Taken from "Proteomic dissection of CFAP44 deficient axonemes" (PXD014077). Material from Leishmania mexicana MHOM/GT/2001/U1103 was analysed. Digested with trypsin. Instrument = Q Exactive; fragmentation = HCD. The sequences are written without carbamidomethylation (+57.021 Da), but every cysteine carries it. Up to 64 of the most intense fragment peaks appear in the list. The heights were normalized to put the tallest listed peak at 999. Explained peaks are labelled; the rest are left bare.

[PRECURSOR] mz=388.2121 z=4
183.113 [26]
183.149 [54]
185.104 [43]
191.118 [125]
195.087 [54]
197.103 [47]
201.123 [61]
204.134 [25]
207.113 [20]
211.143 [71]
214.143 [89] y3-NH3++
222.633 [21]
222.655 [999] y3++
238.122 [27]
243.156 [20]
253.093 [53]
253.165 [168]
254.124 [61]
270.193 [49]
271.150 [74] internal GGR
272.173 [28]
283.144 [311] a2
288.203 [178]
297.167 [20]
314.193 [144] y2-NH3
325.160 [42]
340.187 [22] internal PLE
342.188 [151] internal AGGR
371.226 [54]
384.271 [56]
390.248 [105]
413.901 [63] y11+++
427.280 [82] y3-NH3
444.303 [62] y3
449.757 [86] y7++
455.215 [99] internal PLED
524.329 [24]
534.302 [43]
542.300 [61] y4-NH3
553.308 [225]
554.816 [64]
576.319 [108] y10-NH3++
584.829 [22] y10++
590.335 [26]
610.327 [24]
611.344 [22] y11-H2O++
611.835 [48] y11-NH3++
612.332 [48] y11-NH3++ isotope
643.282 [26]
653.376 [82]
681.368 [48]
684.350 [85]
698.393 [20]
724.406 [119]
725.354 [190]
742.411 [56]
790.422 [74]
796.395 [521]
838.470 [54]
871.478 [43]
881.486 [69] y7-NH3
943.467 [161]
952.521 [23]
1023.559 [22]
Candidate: YFAGGRPLEDIRR
Confidence in the match: very likely
Lower-ranked matches: n/a
Mods: none
Molecular formula: C69H108N22O19
Monoisotopic mass: 1548.8161 Da
Intensity explained: 43%
Cleavages seen: 4 of 12
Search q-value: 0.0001
From protein: EFHB C-terminal EF-hand domain-containing protein (LMXM_36_3330, E9ATB2)
Location: 353-365
Measured neutral mass: 1548.819 Da
Stretches of unproven order: Y1-F2, G4-R6, P7-D10, I11-R13